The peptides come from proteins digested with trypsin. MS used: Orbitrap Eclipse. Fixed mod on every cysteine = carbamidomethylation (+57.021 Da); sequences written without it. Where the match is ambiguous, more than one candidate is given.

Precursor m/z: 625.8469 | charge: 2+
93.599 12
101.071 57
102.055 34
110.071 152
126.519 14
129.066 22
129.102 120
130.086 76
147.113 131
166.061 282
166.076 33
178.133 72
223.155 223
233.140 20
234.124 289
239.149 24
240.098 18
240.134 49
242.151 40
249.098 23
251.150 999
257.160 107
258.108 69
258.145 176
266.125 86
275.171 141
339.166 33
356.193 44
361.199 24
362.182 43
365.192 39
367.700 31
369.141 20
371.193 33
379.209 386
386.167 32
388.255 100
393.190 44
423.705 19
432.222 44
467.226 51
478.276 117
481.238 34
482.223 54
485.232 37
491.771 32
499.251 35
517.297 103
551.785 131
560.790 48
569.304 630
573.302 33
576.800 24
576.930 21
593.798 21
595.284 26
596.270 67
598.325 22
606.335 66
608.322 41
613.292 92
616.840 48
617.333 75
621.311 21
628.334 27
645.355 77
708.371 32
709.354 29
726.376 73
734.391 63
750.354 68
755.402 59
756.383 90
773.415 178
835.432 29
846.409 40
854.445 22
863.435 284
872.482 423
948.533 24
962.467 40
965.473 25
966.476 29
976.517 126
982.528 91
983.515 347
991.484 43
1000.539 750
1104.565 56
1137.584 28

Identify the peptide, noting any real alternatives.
{"LHQVQQEIQK": "99%"}

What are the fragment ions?
101.071: imm(Q)
102.055: imm(E)
110.071: imm(H)
129.102: y(1)-H2O
130.086: y(1)-NH3
147.113: y(1)
223.155: a(2)
233.140: b(2)-H2O
240.098: internal-QE-H2O
242.151: internal-IQ
251.150: b(2)
257.160: y(2)-H2O
258.108: internal-QE
258.145: y(2)-NH3
266.125: internal-HQ
275.171: y(2)
356.193: internal-QVQ
361.199: b(3)-H2O
362.182: b(3)-NH3
365.192: internal-HQV
367.700: b(6)^2
371.193: internal-QEI
379.209: b(3)
386.167: internal-QQE
388.255: y(3)
423.705: b(7)-NH3^2
432.222: b(7)^2
478.276: b(4)
485.232: internal-VQQE
491.771: y(8)-H2O^2
499.251: internal-QQEI
517.297: y(4)
560.790: y(9)-NH3^2
569.304: y(9)^2
606.335: b(5)
616.840: precursor-H2O^2
617.333: precursor-NH3^2
628.334: y(5)-NH3
645.355: y(5)
734.391: b(6)
755.402: y(6)-H2O
756.383: y(6)-NH3
773.415: y(6)
846.409: b(7)-NH3
863.435: b(7)
872.482: y(7)
976.517: b(8)
982.528: y(8)-H2O
983.515: y(8)-NH3
1000.539: y(8)